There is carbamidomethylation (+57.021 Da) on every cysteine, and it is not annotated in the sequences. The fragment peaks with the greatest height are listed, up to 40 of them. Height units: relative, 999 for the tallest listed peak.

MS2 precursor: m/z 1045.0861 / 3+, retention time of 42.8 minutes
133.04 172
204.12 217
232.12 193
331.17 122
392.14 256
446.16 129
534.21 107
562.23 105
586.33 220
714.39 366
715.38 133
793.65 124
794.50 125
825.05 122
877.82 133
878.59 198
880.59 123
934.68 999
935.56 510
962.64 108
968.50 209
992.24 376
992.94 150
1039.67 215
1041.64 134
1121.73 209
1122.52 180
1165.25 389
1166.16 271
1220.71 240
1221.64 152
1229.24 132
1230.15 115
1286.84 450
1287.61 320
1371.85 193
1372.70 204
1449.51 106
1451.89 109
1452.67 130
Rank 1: CACGLDQSCVDPALHCNCDADQPQWR, 99%
Elemental formula: C124H189N41O45S5 | Calculated mass: 3132.2365 Da | Bonds covered: 12 of 25 | Organism: Mus musculus
Labelled peaks:
ion	m/z
y4	586.33
y5	714.39
y11	1449.51
y15^2	934.68
y16^2	992.24
y17^2	1041.64
y18^2	1121.73
y19^2	1165.25
y20^2	1229.24
y21^2	1286.84
y23^2	1371.85
y24^2	1451.89
y24^3	968.50
b2	232.12
b3	392.14
b5	562.23
a1	133.04
a2	204.12
a5	534.21
y5 isotope	715.38

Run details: Sample: Mus musculus. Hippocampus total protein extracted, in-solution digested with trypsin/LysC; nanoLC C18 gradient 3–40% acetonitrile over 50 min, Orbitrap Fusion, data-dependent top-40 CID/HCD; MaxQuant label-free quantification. The digesting enzyme was trypsin. Instrument: Orbitrap Fusion ETD, HCD. Low-resolution MS/MS; allow 0.5 m/z on fragment masses.